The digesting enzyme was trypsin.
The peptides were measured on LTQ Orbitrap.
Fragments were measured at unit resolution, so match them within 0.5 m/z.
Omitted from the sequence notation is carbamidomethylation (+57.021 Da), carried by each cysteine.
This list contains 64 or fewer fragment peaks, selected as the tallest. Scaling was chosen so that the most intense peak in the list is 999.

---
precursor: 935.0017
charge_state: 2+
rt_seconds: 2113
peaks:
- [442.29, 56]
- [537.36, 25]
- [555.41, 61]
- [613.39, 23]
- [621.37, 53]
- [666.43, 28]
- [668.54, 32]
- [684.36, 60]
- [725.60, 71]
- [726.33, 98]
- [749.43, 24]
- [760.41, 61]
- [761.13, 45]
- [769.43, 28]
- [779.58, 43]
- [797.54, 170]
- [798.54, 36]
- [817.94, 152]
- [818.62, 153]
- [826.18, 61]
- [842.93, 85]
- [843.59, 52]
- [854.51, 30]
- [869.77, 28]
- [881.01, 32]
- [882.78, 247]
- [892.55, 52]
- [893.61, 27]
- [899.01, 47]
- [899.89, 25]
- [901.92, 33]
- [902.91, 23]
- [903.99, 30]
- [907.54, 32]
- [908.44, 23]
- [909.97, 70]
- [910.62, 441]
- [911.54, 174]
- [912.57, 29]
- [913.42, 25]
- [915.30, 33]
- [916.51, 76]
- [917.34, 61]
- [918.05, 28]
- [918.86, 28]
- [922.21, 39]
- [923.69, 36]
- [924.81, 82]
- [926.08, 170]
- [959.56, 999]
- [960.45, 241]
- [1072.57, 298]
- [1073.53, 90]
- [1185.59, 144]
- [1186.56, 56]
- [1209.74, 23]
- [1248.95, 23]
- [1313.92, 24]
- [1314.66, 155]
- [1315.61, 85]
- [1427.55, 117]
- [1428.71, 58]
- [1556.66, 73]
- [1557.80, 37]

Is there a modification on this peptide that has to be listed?
No, none.

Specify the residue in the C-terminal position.
S (serine).

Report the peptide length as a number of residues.
A total of 16 residues.

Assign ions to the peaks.
621.37 (y5) | 749.43 (y6 +Q) | 959.56 (y8 +PL) | 1072.57 (y9 +I) | 1185.59 (y10 +I) | 1314.66 (y11 +E) | 842.93 (y14(2+) +KEI) | 442.29 (b4) | 555.41 (b5 +I) | 684.36 (b6 +E) | 797.54 (b7 +I) | 910.62 (b8 +I) | 817.94 (b14(2+)) | 882.78 (b15(2+) +E) | 537.36 (b5-H2O) | 666.43 (b6-H2O) | 779.58 (b7-H2O) | 892.55 (b8-H2O) | 769.43 (a7) | 926.08 (p-H2O(2+)) | 798.54 (b7+i) | 911.54 (b8+i) | 960.45 (y8+i) | 1073.53 (y9+i) | 1186.56 (y10+i) | 1315.61 (y11+i)

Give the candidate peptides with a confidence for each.
1. IAKEIEIIPLQRDDES 0.99

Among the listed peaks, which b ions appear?
b4, b5, b6, b7, b8, b14 and b15.

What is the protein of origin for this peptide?
Inositol monophosphatase 1 (Impa1, O55023), residues 262 to 277.

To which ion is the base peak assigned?
The ion at m/z 959.56 is y8, corresponding to the last 8 residues (PLQRDDES), charge 1+.